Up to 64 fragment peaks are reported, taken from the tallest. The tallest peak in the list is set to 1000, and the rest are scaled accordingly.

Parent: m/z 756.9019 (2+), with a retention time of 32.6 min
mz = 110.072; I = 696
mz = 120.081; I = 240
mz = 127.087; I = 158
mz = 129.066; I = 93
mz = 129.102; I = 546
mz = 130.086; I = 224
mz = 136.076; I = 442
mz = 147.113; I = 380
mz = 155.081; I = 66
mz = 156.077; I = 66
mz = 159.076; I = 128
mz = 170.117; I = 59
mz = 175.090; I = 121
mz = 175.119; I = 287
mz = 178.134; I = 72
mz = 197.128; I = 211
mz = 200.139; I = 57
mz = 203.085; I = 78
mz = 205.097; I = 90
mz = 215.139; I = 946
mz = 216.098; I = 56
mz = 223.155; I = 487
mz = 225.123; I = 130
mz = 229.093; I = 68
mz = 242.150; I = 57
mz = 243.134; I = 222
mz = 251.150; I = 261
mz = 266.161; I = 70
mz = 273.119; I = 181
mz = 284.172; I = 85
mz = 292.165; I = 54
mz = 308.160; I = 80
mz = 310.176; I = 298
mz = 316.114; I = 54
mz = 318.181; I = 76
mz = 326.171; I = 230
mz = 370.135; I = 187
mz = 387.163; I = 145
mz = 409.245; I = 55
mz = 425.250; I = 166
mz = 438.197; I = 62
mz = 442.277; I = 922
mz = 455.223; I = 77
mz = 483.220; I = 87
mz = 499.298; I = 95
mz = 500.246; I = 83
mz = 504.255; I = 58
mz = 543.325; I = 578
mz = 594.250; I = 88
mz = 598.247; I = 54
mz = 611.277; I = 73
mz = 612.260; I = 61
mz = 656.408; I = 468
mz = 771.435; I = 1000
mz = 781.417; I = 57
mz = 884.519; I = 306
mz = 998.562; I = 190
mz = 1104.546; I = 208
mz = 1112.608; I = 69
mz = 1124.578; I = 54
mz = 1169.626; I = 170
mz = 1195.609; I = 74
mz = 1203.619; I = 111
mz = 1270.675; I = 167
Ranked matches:
* FGIAFDRAPEVYK (high, 90%)
PTMs: none
Explained intensity: 22%
Protein match: Diaminopimelate decarboxylase (lysA, B6EP84)
Precursor neutral mass: 1511.789 Da
Order not shown by the fragments: F1-G2, F5-E10
Matched peaks: 120.081 (imm. F); 129.102 (y1-H2O); 130.086 (y1-NH3); 136.076 (imm. Y); 147.113 (y1); 205.097 (b2); 292.165 (y2-H2O); 310.176 (y2); 318.181 (b3); 409.245 (y3); 1104.546 (b10); 1124.578 (y9); 1195.609 (y10); 1203.619 (b11)

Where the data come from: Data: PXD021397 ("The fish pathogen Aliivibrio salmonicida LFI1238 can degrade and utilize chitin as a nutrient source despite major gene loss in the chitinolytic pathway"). Organism of origin: Aliivibrio salmonicida LFI1238. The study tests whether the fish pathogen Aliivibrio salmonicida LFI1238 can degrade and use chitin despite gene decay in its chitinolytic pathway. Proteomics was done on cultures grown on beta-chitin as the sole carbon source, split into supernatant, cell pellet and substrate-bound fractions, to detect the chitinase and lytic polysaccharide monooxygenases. The sample: strain: LFI1238; medium: minimal medium with 1% beta-chitin as sole carbon source; time: mid-exponential phase. The proteins had been digested by trypsin. Instrument: Q Exactive (fragmentation by HCD).